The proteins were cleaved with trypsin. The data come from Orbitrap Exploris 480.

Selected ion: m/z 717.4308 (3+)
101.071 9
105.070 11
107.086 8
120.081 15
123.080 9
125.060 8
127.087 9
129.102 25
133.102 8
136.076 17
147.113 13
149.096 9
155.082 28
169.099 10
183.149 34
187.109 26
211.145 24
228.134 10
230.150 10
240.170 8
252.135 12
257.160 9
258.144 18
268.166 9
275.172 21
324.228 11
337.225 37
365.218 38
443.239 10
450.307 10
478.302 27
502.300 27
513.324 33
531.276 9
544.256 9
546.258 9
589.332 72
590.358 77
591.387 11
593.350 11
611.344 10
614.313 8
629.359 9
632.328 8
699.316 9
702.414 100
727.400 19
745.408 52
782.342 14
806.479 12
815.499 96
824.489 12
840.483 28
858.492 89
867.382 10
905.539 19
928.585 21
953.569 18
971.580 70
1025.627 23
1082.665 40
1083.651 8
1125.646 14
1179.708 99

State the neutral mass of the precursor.
The calculation (m/z − 1.00728) × 3 returns 2149.271 Da.

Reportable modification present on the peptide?
No reportable modification.

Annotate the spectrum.
147.113 -> y1 +K | 275.172 -> y2 +Q | 502.300 -> y5 +GAV | 589.332 -> y6 +S | 702.414 -> y7 +L | 815.499 -> y8 +I | 928.585 -> y9 +I | 1025.627 -> y10 +P | 513.324 -> y10++ | 1082.665 -> y11 +G | 1179.708 -> y12 +P | 590.358 -> y12++ | 230.150 -> b2 +TK | 531.276 -> b5 +SVD | 632.328 -> b6 +T | 745.408 -> b7 +L | 858.492 -> b8 +L | 971.580 -> b9 +I | 1125.646 -> b11 +PG | 129.102 -> y1-H2O | 257.160 -> y2-H2O | 258.144 -> y2-NH3 | 614.313 -> b6-H2O | 727.400 -> b7-H2O | 840.483 -> b8-H2O | 953.569 -> b9-H2O | 127.087 -> int(PG-CO) | 155.082 -> int(PG) | 169.099 -> int(SV-H2O) | 183.149 -> int(IP-CO) | 187.109 -> int(SV) | 211.145 -> int(IP) | 228.134 -> int(VQ) | 252.135 -> int(PGP) | 268.166 -> int(IPG) | 324.228 -> int(LIP) | 365.218 -> int(IPGP) | 478.302 -> int(PGPII) | 591.387 -> int(PGPIIL) | 101.071 -> imm(Q)

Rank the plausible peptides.
TKSVDTLLIPGPIILSGAVQK
Estimated probability: 99%
Other possibilities: nothing close

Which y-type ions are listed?
y1, y2, y5, y6, y7, y8, y9, y10, y11 and y12.